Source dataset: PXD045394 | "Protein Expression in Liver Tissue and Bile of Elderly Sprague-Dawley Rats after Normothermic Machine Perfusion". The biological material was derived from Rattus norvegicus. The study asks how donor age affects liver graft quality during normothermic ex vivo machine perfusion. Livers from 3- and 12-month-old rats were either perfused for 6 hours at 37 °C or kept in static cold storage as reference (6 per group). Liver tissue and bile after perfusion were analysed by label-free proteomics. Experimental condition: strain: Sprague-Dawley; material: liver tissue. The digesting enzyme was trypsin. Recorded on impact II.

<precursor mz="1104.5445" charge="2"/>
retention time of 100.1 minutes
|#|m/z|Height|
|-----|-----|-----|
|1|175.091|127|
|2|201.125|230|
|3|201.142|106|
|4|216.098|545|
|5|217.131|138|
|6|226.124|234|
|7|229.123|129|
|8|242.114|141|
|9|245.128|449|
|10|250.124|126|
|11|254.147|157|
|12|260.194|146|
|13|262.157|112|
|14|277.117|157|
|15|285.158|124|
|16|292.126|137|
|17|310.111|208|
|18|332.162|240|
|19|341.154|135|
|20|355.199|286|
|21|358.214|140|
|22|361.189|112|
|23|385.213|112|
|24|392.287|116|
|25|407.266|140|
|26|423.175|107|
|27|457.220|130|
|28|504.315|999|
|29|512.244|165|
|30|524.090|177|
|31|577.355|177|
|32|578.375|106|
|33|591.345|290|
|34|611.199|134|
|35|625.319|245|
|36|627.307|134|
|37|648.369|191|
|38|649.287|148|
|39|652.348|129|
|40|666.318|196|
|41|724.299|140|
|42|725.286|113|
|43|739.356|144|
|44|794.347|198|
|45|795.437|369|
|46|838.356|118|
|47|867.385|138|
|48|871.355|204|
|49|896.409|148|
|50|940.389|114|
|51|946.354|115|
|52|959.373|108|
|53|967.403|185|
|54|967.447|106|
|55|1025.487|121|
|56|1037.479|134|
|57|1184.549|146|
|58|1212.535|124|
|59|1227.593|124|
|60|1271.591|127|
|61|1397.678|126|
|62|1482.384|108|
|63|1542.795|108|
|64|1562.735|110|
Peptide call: unknown
Neutral mass: 2207.074 Da